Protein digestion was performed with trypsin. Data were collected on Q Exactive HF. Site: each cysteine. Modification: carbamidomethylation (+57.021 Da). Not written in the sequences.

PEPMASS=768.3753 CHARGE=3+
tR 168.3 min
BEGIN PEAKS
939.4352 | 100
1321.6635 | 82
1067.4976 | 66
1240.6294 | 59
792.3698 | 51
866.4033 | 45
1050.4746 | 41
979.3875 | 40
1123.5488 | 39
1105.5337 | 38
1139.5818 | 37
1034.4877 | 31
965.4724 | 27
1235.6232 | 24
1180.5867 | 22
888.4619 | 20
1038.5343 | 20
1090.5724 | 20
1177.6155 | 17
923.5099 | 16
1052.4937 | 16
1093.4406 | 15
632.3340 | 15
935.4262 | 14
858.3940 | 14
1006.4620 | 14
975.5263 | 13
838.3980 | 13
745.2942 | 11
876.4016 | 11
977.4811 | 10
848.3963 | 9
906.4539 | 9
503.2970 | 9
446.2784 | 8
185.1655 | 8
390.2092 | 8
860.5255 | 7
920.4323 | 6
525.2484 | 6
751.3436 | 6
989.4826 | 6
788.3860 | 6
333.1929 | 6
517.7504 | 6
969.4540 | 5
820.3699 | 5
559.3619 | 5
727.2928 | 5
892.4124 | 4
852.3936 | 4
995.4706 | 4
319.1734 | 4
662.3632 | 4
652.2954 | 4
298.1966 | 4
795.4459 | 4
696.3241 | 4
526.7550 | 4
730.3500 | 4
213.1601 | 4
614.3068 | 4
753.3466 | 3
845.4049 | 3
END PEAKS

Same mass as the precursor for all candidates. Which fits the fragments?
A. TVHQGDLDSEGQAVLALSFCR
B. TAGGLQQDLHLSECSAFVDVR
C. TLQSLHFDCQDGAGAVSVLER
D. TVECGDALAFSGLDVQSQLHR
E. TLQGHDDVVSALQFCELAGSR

The answer is E, TLQGHDDVVSALQFCELAGSR. Count of matched b and y ions: 1 for A, 0 for B, 0 for C, 0 for D and 14 for E.

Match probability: 99%
Marked peaks: 319.17 y3; 390.21 y4; 503.30 y5; 517.75 b10-18(2+); 525.25 y9-18(2+); 526.76 b10(2+); 632.33 y6; 652.30 b6; 792.37 y7; 848.40 b8-18; 866.40 b8; 892.41 b16-17(2+); 939.44 y8; 965.47 b9; 1034.49 b10-18; 1050.47 y9-17; 1052.49 b10; 1067.50 y9; 1105.53 b11-18; 1123.55 b11; 1180.59 y10